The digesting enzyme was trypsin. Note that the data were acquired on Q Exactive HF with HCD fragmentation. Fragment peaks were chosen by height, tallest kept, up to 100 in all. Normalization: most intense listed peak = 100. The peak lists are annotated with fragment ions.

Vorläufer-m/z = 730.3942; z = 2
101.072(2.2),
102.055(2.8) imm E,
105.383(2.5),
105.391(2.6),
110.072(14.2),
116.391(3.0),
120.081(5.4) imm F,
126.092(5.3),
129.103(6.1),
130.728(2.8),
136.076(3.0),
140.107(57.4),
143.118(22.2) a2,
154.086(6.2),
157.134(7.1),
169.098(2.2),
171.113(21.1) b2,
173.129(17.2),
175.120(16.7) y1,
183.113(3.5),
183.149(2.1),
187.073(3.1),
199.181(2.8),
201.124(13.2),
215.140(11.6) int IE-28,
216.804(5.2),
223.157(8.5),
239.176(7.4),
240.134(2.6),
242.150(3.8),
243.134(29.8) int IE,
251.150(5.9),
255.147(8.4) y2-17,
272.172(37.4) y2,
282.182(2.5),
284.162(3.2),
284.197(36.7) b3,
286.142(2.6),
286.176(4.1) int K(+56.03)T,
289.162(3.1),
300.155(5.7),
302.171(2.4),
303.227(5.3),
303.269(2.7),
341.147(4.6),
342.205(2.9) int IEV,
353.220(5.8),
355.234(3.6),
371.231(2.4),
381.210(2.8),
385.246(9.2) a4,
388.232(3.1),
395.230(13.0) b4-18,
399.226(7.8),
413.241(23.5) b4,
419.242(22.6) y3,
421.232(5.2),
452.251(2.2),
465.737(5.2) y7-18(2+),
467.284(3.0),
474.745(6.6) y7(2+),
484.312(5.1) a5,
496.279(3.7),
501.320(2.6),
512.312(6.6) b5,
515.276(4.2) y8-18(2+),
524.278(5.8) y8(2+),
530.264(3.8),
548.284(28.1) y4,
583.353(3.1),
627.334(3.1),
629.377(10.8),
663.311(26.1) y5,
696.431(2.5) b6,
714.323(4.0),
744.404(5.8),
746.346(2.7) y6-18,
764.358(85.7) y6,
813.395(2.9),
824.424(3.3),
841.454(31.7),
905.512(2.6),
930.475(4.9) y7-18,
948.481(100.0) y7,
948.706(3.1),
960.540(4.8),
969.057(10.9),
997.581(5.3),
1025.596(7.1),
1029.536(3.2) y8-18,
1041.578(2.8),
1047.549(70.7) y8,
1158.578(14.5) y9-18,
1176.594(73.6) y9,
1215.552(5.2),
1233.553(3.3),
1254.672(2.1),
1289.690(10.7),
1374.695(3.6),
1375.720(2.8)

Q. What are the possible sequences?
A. {"GLIEVK(+56.03)TDEFPR": "high, 90%"}

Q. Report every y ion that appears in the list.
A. y1, y2, y3, y4, y5, y6, y7, y8 and y9.

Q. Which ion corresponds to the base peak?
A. Peak at m/z 948.481, assigned y7: the last 7 residues (KTDEFPR), charge 1+.